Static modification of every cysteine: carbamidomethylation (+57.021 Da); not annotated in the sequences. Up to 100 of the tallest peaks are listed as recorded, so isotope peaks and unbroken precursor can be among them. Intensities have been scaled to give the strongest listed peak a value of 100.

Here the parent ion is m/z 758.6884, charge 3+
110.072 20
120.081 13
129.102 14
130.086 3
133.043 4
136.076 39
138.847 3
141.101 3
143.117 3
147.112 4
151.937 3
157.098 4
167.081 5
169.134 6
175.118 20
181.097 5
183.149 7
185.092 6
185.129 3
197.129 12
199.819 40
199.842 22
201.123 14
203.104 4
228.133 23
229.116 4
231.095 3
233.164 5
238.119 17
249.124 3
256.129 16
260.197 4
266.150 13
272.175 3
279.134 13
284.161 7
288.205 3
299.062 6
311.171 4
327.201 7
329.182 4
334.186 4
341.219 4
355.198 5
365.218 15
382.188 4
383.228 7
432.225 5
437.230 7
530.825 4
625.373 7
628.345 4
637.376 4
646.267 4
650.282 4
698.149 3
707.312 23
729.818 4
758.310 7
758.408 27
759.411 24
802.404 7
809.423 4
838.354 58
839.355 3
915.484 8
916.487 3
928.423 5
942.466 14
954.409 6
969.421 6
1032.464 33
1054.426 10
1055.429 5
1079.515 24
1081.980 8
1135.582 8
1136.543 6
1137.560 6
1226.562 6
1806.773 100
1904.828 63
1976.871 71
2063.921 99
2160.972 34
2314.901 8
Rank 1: IPSAVGYQPTLATDMGSMQER + a sodium ion in place of a proton (+21.982 Da) (site open) - strong
Taxon: Apis mellifera
Annotation:
mz,ion
1806.77,y16
2063.92,y19
1976.87,y18
838.35,y7
136.08,Y immonium
2160.97,y20
1032.46,y19(2+)
228.13,int AVG
707.31,y6
175.12,y1
238.12,int PSA-H2O
256.13,int PSA
129.10,int VG-CO
183.15,a2
383.23,int PTLA
185.09,int PS
355.20,int PSAV
167.08,int PS-H2O
432.23,y3
729.82,y13(2+)
650.28,y5
157.10,int VG
839.36,y7 M+1
185.13,int LA

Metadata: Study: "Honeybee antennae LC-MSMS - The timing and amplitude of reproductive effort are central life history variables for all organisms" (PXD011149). This one is from Apis mellifera. The digesting enzyme was trypsin. For these measurements the instrument was Q Exactive.